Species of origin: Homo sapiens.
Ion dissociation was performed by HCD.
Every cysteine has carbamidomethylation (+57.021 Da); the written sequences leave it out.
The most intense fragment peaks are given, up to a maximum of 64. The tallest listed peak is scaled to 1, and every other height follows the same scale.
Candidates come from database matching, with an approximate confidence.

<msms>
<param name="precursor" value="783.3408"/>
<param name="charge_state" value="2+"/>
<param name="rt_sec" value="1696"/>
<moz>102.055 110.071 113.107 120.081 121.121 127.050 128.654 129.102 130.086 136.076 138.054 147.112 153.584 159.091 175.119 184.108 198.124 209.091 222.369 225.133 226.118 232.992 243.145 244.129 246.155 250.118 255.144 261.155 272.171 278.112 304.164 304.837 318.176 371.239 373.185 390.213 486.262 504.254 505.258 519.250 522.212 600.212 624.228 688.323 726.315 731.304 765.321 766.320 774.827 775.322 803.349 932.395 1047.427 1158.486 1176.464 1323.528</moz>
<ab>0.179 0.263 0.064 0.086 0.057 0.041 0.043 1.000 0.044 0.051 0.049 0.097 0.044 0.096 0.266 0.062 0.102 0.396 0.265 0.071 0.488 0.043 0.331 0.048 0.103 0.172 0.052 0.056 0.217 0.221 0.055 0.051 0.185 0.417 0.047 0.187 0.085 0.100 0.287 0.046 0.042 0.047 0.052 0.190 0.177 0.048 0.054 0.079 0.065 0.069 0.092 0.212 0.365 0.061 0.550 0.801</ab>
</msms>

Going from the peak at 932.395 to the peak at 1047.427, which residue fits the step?
Gap of 115.032 observed, consistent with residue mass 115.027 for aspartate (D).

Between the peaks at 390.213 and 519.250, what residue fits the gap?
Delta = 129.037; match: glutamate (E) (residue mass 129.043).

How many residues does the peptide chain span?
13 residues in total.

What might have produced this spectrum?
- NKFEDEDSDDVPR (0.99)

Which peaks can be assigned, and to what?
102.06 E immonium; 120.08 F immonium; 175.12 y1; 225.13 b2-H2O; 226.12 b2-NH3; 243.15 b2; 255.14 y2-NH3; 272.17 y2; 371.24 y3; 373.19 b3-NH3; 390.21 b3; 486.26 y4; 519.25 b4; 688.32 y6; 726.32 y12^2; 774.83 precursor-NH3^2; 803.35 y7; 932.40 y8; 1047.43 y9; 1176.46 y10; 1323.53 y11

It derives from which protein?
RNA-binding protein 25 (RBM25, P49756), residues 696 to 708.

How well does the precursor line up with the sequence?
Taking 783.3393 as the calculated m/z, the error equals +1.9 ppm.

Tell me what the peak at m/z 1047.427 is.
m/z 1047.427 is identified as y9, representing the last 9 residues (DEDSDDVPR), charge 1+.